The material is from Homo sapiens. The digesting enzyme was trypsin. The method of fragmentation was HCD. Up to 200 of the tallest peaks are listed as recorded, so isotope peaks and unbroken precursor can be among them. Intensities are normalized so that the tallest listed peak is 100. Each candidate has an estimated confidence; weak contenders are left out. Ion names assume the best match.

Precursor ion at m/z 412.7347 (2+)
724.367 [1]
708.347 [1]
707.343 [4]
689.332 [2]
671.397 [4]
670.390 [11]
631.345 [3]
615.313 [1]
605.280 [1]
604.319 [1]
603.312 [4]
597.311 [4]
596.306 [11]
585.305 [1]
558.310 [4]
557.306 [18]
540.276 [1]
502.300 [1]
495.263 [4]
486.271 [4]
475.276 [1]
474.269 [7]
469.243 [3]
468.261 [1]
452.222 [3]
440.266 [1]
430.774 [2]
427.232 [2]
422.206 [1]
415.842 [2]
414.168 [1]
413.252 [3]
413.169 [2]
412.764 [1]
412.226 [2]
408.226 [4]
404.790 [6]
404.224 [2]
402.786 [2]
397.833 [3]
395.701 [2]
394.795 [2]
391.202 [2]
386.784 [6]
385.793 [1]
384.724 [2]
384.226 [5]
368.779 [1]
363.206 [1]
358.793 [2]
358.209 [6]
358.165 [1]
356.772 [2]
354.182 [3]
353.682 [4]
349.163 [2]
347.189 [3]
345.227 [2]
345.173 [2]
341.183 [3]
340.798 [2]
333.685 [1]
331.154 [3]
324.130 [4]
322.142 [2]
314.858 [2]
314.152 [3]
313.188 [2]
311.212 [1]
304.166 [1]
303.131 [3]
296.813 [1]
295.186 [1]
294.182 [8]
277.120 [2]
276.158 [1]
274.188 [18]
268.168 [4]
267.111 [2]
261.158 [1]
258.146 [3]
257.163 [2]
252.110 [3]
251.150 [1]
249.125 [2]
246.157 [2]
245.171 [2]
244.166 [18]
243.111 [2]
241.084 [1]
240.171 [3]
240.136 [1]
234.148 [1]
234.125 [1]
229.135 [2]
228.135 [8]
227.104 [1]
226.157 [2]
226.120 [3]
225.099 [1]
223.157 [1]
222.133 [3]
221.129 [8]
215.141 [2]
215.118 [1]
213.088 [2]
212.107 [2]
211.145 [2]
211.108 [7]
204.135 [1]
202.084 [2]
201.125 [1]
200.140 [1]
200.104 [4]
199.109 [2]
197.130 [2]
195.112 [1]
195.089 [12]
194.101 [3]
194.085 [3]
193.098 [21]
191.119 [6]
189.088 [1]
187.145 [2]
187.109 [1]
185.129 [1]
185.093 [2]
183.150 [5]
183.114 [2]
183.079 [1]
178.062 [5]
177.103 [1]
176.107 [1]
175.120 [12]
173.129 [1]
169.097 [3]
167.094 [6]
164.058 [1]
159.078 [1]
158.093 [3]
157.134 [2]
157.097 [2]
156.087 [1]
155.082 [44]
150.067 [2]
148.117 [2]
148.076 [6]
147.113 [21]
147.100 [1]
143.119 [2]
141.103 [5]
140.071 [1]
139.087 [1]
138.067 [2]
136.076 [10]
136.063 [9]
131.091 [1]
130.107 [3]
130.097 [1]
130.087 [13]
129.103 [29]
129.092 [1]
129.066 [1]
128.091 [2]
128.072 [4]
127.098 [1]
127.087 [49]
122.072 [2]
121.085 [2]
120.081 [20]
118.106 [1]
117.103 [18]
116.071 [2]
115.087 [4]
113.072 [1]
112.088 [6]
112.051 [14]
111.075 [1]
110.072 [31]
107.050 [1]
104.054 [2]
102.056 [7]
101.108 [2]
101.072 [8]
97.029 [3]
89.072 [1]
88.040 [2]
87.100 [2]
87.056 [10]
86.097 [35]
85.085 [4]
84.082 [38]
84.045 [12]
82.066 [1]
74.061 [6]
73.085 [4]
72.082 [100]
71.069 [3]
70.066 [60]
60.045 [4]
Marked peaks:
y1 +K: 147.11
y2 +P: 244.17
y3 +N: 358.21
y4 +Q: 486.27
y5 +A: 557.31
y6 +L: 670.39
y7²⁺ +P: 384.23
b2 +GP: 155.08
b3 +L: 268.17
y1-H2O: 129.10
y1-NH3: 130.09
y2-H2O: 226.16
y3-NH3: 341.18
y4-H2O: 468.26
y4-NH3: 469.24
y5-NH3: 540.28
a2: 127.09
a3: 240.17
precursor-NH3²⁺: 404.22
LAQ internal: 313.19
LAQN internal: 427.23
immonium P: 70.07
immonium Q-NH3: 84.05
immonium K-NH3: 84.08
immonium L/I: 86.10
immonium N: 87.06
immonium Q: 101.07
immonium K: 101.11
immonium P M+1: 71.07
immonium K-NH3 M+1: 85.09
immonium L/I M+1: 87.10
a2 M+1: 128.09
y1-H2O M+1: 130.11
y1-NH3 M+1: 131.09
y1 M+1: 148.12
b2 M+1: 156.09
y2 M+1: 245.17
y5 M+1: 558.31
y6 M+1: 671.40
Assignment: GPLAQNPK, near certain, 99%
Calculated mass: 823.4552 Da
Explained intensity: 41%
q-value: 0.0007
From protein: Adhesion G protein-coupled receptor A2 (ADGRA2, Q96PE1)
Protein's organism: Homo sapiens
Precursor neutral mass: 823.455 Da
Order not fixed by the main ion series: none